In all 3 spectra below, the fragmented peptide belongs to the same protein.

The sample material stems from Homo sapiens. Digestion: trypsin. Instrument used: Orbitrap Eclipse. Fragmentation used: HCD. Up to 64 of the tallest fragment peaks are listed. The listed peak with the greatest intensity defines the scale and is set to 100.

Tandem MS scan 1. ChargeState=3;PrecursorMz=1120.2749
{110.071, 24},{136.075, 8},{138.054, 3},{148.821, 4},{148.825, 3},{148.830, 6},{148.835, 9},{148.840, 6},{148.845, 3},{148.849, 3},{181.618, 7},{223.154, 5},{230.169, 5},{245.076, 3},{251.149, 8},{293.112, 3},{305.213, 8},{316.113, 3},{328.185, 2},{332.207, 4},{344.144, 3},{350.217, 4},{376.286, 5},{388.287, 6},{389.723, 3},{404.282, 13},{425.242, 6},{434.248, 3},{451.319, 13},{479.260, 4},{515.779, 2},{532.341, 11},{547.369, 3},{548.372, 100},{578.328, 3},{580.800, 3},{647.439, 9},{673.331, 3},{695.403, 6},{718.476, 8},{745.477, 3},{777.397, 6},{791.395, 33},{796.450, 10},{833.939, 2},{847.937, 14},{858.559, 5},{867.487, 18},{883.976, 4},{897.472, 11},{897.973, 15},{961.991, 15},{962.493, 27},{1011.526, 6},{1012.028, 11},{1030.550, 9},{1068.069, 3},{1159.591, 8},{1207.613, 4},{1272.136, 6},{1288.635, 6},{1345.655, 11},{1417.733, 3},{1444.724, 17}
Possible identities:
  (tmtpro)-VQYTAYEEGVHLVEVLYDEVAVPK(tmtpro) 0.99
Annotated peaks: y2 548.37, b11^2+ 791.40, b14^2+ isotope 962.49, immonium H 110.07, b5 867.49, b10 1444.72, b14^2+ 961.99, b13^2+ isotope 897.97, b12^2+ 847.94, b1 404.28, y1 451.32, b9 1345.66, b15^2+ isotope 1012.03, b2 532.34, b13^2+ 897.47, b4 796.45, b6 1030.55, y3 647.44, immonium Y 136.08, b7 1159.59, internal HL 251.15, y4 718.48, tag ion 305.21, b8 1288.64, b3 695.40, b15^2+ 1011.53, a1 376.29, internal HL-CO 223.15, internal VHL 350.22, internal HLVE 479.26, internal YE 293.11, internal EEG 316.11, b16^2+ 1068.07, internal DEV 344.14, internal DE 245.08, internal VEV 328.19

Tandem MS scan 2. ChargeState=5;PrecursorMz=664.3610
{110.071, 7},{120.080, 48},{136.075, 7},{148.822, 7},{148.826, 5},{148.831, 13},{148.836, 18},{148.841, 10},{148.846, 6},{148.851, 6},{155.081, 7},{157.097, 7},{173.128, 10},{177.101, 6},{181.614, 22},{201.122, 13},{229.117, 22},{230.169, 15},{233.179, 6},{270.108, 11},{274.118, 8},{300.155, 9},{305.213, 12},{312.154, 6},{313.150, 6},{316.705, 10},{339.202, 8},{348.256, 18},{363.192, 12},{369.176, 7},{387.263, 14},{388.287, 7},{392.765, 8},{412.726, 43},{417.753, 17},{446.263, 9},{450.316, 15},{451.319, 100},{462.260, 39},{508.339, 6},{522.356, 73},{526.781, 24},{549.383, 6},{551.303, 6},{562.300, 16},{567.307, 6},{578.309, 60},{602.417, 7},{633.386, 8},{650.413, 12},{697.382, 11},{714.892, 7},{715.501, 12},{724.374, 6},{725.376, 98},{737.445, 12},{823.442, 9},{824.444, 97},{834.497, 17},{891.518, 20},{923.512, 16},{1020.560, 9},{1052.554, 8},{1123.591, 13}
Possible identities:
  (tmtpro)-SADFVVEAIGTEVGTLGFSIEGPSQAK(tmtpro) 0.99
Annotated peaks: y1 451.32, b4 725.38, b5 824.44, y2 522.36, b3 578.31, immonium F 120.08, internal VE 229.12, y6 891.52, y5 834.50, y5^2+ 417.75, b6 923.51, internal SI 201.12, b8 1123.59, tag ion 305.21, y3 650.41, y4 737.45, a4 697.38, internal SI-CO 173.13, y6^2+ 446.26, y7 1020.56, internal VEA 300.16, y3-NH3 633.39, b7 1052.55, internal GP 155.08, internal VG 157.10, internal PSQ 313.15

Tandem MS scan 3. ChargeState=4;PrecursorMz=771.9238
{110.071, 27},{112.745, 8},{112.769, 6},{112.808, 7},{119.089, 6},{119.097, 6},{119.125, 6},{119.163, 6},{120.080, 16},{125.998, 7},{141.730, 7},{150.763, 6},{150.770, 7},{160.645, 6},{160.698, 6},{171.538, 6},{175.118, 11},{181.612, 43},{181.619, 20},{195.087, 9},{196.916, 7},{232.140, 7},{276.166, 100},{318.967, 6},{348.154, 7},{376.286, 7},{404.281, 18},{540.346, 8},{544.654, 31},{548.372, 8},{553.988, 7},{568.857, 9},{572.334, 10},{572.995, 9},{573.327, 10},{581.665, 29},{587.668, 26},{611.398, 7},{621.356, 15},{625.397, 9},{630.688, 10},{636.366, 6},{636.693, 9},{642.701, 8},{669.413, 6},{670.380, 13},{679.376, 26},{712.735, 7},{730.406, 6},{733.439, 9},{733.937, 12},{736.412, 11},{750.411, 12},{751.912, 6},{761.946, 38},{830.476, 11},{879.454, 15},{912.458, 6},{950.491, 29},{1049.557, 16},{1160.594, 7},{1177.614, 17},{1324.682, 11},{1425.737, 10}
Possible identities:
  (tmtpro)-VWGK(tmtpro)GLSEGHTFQVAEFIVDTR 0.99
Annotated peaks: y2 276.17, b9^2+ 761.95, y8 950.49, immonium H 110.07, b13^3+ 679.38, b11^3+ 587.67, b1 404.28, y10 1177.61, immonium F 120.08, y9 1049.56, y7 879.45, y6 750.41, b8^2+ isotope 733.94, y11 1324.68, y1 175.12, b10^2+ 830.48, y12 1425.74, b5^2+ 568.86, b6^2+ 625.40, b12^3+ 636.69, internal GH 195.09, b8^2+ 733.44, b4^2+ 540.35, b10^3+ 553.99, y10-NH3 1160.59, internal AEF 348.15, a1 376.29

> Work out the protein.
Filamin-C (FLNC, Q14315).